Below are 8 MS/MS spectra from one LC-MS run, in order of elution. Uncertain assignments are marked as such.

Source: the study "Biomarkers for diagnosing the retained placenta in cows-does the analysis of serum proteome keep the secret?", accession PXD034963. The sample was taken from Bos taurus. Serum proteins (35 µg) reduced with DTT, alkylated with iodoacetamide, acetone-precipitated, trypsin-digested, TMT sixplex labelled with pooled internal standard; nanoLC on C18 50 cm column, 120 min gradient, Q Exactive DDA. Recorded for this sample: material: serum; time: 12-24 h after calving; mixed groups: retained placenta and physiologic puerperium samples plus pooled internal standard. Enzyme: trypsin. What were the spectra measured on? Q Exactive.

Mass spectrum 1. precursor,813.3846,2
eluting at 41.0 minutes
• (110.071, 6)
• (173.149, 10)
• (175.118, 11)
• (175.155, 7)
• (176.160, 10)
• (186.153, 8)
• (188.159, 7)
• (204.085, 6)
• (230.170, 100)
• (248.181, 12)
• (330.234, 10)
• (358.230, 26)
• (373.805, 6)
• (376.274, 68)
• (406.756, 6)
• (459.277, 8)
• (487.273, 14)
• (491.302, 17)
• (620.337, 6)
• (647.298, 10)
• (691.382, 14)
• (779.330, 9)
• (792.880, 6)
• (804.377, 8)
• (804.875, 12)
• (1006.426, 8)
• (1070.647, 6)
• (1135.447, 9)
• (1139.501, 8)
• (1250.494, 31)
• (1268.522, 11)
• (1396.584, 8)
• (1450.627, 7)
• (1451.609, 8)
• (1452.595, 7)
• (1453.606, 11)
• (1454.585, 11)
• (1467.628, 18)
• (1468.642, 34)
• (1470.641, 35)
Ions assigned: y1 +K[TMT6plex] at 376.27 | y2 +D at 491.30 | y3 +E at 620.34 | y4 +A at 691.38 | y7 +C[Carbamidomethyl]C[Carbamidomethyl]Q at 1139.50 | y8 +E at 1268.52 | b1 +[TMT6plex]-Q at 358.23 | b2 +E at 487.27 | b3 +C[Carbamidomethyl] at 647.30 | b6 +C[Carbamidomethyl]QA at 1006.43 | b8 +ED at 1250.49 | a1 at 330.23 | a2 at 459.28 | precursor-H2O++ at 804.38 | precursor-NH3++ at 804.88 | whole tag at 230.17
Call: [TMT6plex]-QEC[Carbamidomethyl]C[Carbamidomethyl]QAEDK[TMT6plex] (prob. 99%)
Modified residues: a TMT 6/10/11-plex tag on the N-terminus, carbamidomethylation on C3, carbamidomethylation on C4 and a TMT 6/10/11-plex tag on K9 | Bond coverage: 7 of 8 | From protein: Albumin (ALB, P02769)

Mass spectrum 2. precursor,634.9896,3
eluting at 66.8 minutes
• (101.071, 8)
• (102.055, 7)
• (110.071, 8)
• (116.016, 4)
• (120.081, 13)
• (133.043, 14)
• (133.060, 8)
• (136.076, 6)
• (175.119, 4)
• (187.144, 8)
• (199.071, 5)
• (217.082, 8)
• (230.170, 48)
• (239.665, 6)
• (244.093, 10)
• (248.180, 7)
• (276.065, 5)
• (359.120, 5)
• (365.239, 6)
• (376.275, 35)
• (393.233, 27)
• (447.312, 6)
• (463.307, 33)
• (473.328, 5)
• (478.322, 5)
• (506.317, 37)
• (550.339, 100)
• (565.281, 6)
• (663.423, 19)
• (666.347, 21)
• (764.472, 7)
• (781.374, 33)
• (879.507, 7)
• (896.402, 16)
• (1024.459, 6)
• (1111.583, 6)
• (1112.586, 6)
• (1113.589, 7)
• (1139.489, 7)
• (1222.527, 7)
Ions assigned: y1 +K[TMT6plex] at 376.28 | y2 +S at 463.31 | y3 +S at 550.34 | y4 +I at 663.42 | y5 +T at 764.47 | b1 +[TMT6plex]-Y at 393.23 | b2 +I at 506.32 | b3 +C[Carbamidomethyl] at 666.35 | b4 +D at 781.37 | b5 +N[Deamidated] at 896.40 | b6 +Q at 1024.46 | b7 +D at 1139.49 | b8-H2O at 1222.53 | a1 at 365.24 | a2 at 478.32 | int DT-H2O at 199.07 | int DT at 217.08 | int N[Deamidated]Q at 244.09 | int C[Carbamidomethyl]D at 276.07 | int DN[Deamidated]Q at 359.12 | immonium Q at 101.07 | immonium C(cam) at 133.04 | immonium Y at 136.08 | whole tag at 230.17
Call: [TMT6plex]-YIC[Carbamidomethyl]DN[Deamidated]QDTISSK[TMT6plex] (prob. 99%)
Modified residues: a TMT 6/10/11-plex tag on the N-terminus, carbamidomethylation on C3, deamidation on N5 and a TMT 6/10/11-plex tag on K12 | Bond coverage: 11 of 11 | From protein: Albumin (ALB, P02769)

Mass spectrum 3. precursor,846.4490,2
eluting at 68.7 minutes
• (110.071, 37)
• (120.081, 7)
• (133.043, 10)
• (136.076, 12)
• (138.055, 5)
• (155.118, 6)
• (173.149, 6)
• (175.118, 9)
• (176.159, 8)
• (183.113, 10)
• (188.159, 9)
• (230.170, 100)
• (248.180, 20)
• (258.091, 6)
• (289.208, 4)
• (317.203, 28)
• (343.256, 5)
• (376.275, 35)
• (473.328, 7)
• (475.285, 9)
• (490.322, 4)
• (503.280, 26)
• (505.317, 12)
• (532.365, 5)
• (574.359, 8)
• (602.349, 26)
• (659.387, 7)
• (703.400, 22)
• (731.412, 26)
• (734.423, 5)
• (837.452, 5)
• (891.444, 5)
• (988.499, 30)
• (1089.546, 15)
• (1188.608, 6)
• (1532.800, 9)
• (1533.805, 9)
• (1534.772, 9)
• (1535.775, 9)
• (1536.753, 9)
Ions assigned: y1 +K[TMT6plex] at 376.28 | y2 +E at 505.32 | y4 +PE at 731.41 | y5 +C[Carbamidomethyl] at 891.44 | y6 +P at 988.50 | y7 +T at 1089.55 | y8 +V at 1188.61 | b1 +[TMT6plex]-S at 317.20 | b2 +W at 503.28 | b3 +V at 602.35 | b4 +T at 703.40 | a1 at 289.21 | a2 at 475.29 | a3 at 574.36 | int PC[Carbamidomethyl] at 258.09 | immonium C(cam) at 133.04 | whole tag at 230.17
Call: [TMT6plex]-SWVTPC[Carbamidomethyl]PEEK[TMT6plex] selected as M+1 (prob. 99%)
Modified residues: a TMT 6/10/11-plex tag on the N-terminus, carbamidomethylation on C6 and a TMT 6/10/11-plex tag on K10 | Bond coverage: 8 of 9 | From protein: Phosphatidylinositol-glycan-specific phospholipase D (GPLD1, P80109)

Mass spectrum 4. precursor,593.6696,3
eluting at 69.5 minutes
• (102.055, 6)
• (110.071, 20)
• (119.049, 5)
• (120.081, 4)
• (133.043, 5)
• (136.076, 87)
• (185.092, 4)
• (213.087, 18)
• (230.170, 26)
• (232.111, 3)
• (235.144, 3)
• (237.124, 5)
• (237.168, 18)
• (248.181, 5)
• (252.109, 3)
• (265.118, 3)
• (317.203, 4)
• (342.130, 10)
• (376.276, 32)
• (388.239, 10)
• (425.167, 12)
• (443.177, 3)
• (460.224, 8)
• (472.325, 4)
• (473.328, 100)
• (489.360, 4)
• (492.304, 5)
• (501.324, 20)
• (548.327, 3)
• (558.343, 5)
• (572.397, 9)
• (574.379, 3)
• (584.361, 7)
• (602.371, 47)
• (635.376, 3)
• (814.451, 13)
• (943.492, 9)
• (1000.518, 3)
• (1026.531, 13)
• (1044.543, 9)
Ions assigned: y1 +K[TMT6plex] at 376.28 | y2 +P at 473.33 | y2++ at 237.17 | y3 +V at 572.40 | b1 +[TMT6plex]-S at 317.20 | b2 +A at 388.24 | b3 +L at 501.32 | b4 +T at 602.37 | b6 +PD at 814.45 | b7 +E at 943.49 | b8 +T at 1044.54 | b4-H2O at 584.36 | b8-H2O at 1026.53 | a4 at 574.38 | int PD-CO at 185.09 | int PD at 213.09 | int TY-CO at 237.12 | int TY at 265.12 | int PDE at 342.13 | int TPDE at 443.18 | immonium E at 102.06 | immonium Y at 136.08 | whole tag at 230.17
Call: [TMT6plex]-SALTPDETYVPK[TMT6plex] (prob. 99%)
Modified residues: a TMT 6/10/11-plex tag on the N-terminus and a TMT 6/10/11-plex tag on K12 | Bond coverage: 10 of 11 | From protein: Albumin (ALB, P02769)

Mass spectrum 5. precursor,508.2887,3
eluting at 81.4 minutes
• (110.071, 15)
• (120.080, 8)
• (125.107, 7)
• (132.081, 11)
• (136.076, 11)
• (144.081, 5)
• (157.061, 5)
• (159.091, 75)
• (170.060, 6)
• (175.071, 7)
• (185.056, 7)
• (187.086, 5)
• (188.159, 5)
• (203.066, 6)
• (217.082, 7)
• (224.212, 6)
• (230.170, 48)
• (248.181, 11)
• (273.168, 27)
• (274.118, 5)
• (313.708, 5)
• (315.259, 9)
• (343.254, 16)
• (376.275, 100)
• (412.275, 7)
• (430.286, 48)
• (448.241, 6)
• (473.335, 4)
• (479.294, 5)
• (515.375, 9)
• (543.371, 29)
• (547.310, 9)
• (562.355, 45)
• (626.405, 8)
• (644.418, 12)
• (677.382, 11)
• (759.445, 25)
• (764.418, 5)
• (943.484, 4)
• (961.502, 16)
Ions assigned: y1 +K[TMT6plex] at 376.28 | y2 +W at 562.36 | y3 +D at 677.38 | y4 +S at 764.42 | b1 +[TMT6plex]-L at 343.25 | b2 +S at 430.29 | b3 +L at 543.37 | b4 +T at 644.42 | b5 +D at 759.45 | b7 +SD at 961.50 | y2-NH3++ at 273.17 | b2-H2O at 412.28 | b4-H2O at 626.41 | b7-H2O at 943.48 | a1 at 315.26 | a3 at 515.38 | int DS-CO at 175.07 | int DS-H2O at 185.06 | int DS at 203.07 | int TD at 217.08 | immonium W at 159.09 | whole tag at 230.17
Call: [TMT6plex]-LSLTDSDWK[TMT6plex] (prob. 99%)
Modified residues: a TMT 6/10/11-plex tag on the N-terminus and a TMT 6/10/11-plex tag on K9 | Bond coverage: 8 of 8

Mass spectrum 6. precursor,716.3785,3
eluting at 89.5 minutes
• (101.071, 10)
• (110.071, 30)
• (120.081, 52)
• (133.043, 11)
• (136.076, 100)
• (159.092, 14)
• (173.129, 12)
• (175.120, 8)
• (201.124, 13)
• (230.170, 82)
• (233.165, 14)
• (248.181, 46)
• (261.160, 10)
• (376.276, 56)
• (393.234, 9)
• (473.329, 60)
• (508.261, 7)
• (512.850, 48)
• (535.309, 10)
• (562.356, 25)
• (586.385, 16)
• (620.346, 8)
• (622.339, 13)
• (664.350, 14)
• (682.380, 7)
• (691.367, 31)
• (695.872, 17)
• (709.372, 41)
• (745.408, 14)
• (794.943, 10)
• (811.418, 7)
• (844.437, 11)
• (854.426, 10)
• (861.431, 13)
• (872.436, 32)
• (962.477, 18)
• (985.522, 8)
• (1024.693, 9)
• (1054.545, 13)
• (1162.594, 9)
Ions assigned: y1 +K[TMT6plex] at 376.28 | y2 +W at 562.36 | y5 +D[Dehydrated]SD at 861.43 | y6 +T at 962.48 | y8 +SL at 1162.59 | b1 +[TMT6plex]-Y at 393.23 | b3 +AA at 535.31 | b4 +S at 622.34 | b5 +S at 709.37 | b6 +Y at 872.44 | b7 +L at 985.52 | b5-H2O at 691.37 | b6-H2O at 854.43 | b8-H2O at 1054.55 | a6 at 844.44 | int LS-CO at 173.13 | int LS at 201.12 | immonium Y at 136.08 | immonium W at 159.09 | whole tag at 230.17
Call: [TMT6plex]-YAASSYLSLTD[Dehydrated]SDWK[TMT6plex] (prob. 35%); [TMT6plex]-YAASSYLSLTDSD[Dehydrated]WK[TMT6plex] (prob. 35%); [TMT6plex]-YAASSYLSLTDS[Dehydrated]DWK[TMT6plex] (prob. 20%)
Too few site-determining ions to place the modification firmly.

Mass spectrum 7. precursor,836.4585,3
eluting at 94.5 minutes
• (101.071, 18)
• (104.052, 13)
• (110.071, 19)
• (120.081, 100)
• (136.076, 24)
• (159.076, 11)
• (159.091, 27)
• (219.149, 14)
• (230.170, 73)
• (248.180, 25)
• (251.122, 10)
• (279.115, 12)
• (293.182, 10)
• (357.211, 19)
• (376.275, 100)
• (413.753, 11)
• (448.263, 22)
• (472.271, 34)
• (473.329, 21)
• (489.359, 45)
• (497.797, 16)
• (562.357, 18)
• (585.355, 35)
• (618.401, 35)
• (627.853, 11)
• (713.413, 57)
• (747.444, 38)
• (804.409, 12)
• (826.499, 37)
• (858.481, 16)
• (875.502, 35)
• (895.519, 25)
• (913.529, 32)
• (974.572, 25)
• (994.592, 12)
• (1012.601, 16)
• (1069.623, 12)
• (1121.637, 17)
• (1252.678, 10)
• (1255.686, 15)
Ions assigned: y1 +K[TMT6plex] at 376.28 | y2 +L at 489.36 | y3 +E at 618.40 | y4 +E at 747.44 | y5 +Q at 875.50 | y6 +V at 974.57 | y7 +F at 1121.64 | y8 +M at 1252.68 | b2 +[TMT6plex]-NQ at 472.27 | b3 +L at 585.36 | b4 +Q at 713.41 | b5 +L at 826.50 | b6 +S at 913.53 | b7 +V at 1012.60 | b8 +G at 1069.62 | b10 +N[Deamidated]A at 1255.69 | y5-NH3 at 858.48 | b6-H2O at 895.52 | b7-H2O at 994.59 | int MF-CO at 251.12 | int MF at 279.12 | int LSVG at 357.21 | immonium Q at 101.07 | immonium M at 104.05 | immonium F at 120.08 | whole tag at 230.17
Call: [TMT6plex]-NQLQLSVGN[Deamidated]AMFVQEELK[TMT6plex] (prob. 75%); [TMT6plex]-NQLQLSVGNAMFVQEELK[TMT6plex] selected as M+1 (prob. 20%)
A deamidated peptide is hard to tell from a heavier isotope of the unmodified one.

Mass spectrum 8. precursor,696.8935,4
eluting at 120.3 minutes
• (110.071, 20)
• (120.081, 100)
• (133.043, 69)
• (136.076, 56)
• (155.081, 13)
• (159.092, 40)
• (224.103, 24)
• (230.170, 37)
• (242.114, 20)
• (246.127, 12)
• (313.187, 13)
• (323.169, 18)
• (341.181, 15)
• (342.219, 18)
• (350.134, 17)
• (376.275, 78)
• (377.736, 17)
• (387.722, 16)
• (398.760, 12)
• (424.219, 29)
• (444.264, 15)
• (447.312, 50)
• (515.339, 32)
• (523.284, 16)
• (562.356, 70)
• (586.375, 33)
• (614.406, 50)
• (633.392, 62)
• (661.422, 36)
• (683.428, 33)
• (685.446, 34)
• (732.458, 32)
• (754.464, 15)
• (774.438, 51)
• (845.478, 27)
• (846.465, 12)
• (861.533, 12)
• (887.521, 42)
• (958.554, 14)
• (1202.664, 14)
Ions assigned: y2 +K[TMT6plex]A at 447.31 | y3 +W at 633.39 | y4 +V at 732.46 | b3 +[TMT6plex]-ATL at 515.34 | b4 +V at 614.41 | b5 +C[Carbamidomethyl] at 774.44 | b6 +L at 887.52 | b9 +ISD at 1202.66 | int PG at 155.08 | int PGS-H2O at 224.10 | int PGS at 242.11 | int PGSV at 341.18 | int SDF at 350.13 | immonium F at 120.08 | immonium C(cam) at 133.04 | immonium Y at 136.08 | immonium W at 159.09 | whole tag at 230.17
Call: [TMT6plex]-ATLVC[Carbamidomethyl]LISDFYPGSVTVVWK[TMT6plex]A (prob. 90%)
Modified residues: a TMT 6/10/11-plex tag on the N-terminus, carbamidomethylation on C5 and a TMT 6/10/11-plex tag on K20 | Bond coverage: 8 of 20